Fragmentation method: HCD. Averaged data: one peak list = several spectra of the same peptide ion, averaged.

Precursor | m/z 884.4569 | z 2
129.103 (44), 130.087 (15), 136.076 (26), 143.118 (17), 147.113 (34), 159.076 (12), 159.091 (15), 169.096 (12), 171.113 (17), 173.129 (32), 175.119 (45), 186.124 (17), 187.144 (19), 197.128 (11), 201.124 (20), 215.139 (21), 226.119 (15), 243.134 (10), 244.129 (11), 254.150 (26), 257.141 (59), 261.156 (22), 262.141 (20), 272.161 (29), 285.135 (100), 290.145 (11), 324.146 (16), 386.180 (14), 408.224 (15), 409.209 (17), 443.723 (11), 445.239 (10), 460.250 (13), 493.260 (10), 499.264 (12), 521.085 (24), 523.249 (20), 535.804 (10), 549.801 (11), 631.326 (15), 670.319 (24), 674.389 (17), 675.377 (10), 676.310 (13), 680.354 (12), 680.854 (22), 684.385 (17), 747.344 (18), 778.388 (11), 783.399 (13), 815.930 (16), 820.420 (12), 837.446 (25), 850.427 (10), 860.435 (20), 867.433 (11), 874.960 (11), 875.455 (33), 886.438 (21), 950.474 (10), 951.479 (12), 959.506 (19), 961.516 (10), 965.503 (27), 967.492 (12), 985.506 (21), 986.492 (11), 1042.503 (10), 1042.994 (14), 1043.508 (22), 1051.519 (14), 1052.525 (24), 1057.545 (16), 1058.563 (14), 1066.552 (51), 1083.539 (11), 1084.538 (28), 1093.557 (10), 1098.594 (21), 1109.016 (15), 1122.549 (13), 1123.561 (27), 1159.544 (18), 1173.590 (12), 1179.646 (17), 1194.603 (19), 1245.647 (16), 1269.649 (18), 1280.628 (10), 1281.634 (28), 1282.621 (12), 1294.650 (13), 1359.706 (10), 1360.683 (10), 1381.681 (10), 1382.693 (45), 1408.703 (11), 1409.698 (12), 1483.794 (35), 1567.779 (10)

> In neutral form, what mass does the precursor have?
1766.899 Da, which is the difference m/z − 1.00728 multiplied by 2.

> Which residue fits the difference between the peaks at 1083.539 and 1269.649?
Gap 186.110: lysine (K) with carboxymethylation, residue mass 186.100.

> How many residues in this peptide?
14 residues long.

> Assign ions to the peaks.
147.113 is y1 +K, 261.156 is y2 +N, 408.224 is y3 +F, 1083.539 is y9, 1269.649 is y10 +K[Carboxymethyl], 1483.794 is y12 +TL, 815.930 is y13++ +F, 285.135 is b2 +HF, 386.180 is b3 +T, 499.264 is b4 +L, 986.492 is b8, 1360.683 is b11 +LFN, 680.854 is b11++, 129.103 is y1-H2O, 130.087 is y1-NH3, 244.129 is y2-NH3, 257.141 is a2, 875.455 is prec-H2O++

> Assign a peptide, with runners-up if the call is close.
HFTLK[Carboxymethyl]SDVLFNFNK
ID confidence: 0.99
Next best: none

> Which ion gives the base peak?
m/z: 285.135 | Ion: b2 | Description: the first 2 residues (HF), charge 1+

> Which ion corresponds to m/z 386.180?
Assignment for m/z 386.180: b3, i.e. the first 3 residues (HFT), charge 1+.